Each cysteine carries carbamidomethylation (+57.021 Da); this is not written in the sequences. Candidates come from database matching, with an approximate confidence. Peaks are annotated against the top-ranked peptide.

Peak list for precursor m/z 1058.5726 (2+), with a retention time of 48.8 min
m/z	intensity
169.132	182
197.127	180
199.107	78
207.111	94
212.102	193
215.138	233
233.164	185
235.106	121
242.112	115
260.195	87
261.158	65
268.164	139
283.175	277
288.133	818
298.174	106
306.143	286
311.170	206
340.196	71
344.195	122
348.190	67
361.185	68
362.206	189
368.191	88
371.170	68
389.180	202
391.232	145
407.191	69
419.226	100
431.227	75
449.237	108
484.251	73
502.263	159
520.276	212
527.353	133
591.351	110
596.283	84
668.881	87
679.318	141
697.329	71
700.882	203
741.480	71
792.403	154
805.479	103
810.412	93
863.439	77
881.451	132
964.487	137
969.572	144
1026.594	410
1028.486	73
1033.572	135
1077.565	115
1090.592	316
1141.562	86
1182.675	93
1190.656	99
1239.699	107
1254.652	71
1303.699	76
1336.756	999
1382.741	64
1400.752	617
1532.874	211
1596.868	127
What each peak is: 260.20 (y2), 591.35 (y5), 805.48 (y7), 1033.57 (y9), 1090.59 (y10), 1303.70 (y13), 1400.75 (y14), 700.88 (y14 2+), 306.14 (b3), 419.23 (b4), 520.28 (b5), 527.35 (y5-CH4SO), 741.48 (y7-CH4SO), 969.57 (y9-CH4SO), 1026.59 (y10-CH4SO), 1239.70 (y13-CH4SO), 1336.76 (y14-CH4SO), 1382.74 (y14-H2O), 668.88 (y14-CH4SO 2+), 1532.87 (y16-CH4SO), 288.13 (b3-H2O), 502.26 (b5-H2O), 391.23 (a4), 212.10 (int(PGG)), 298.17 (int(TPV)), 311.17 (int(VPGG)), 344.20 (int(FIT-H2O)), 348.19 (int(SFI)), 362.21 (int(FIT)), 368.19 (int(PGGVG)), 449.24 (int(SFIT))
Best match: ASFITPVPGGVGPMTIAM(+15.99)LLK
ID confidence: 99%
Modified residues: oxidation on M18
Theoretical neutral mass: 2115.1472 Da
Precursor mass error: -7.8 ppm
Share of listed intensity explained: 63%
Cleavages seen: 10 of 20
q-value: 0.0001
Source protein: Bifunctional protein FolD (folD, A5FNE3)
Position in protein: 261-281
Taxon: Flavobacterium johnsoniae
Measured neutral mass: 2115.131 Da
Residues the ladder does not order: A1-F3, P6-V7, G9-V11, P13-M14, T15-I16, A17-L19, L20-K21

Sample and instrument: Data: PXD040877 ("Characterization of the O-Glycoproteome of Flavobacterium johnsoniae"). Sample: Flavobacterium johnsoniae UW101. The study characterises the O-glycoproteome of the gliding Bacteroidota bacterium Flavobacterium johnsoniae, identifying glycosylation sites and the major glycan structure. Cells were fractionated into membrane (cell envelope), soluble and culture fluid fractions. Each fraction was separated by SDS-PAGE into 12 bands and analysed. Sample details: strain: UW101; material: soluble fraction; extract: SDS-PAGE gel bands, trypsin digest. Peptides were produced with trypsin as the protease. The spectra were recorded on Orbitrap Fusion Lumos.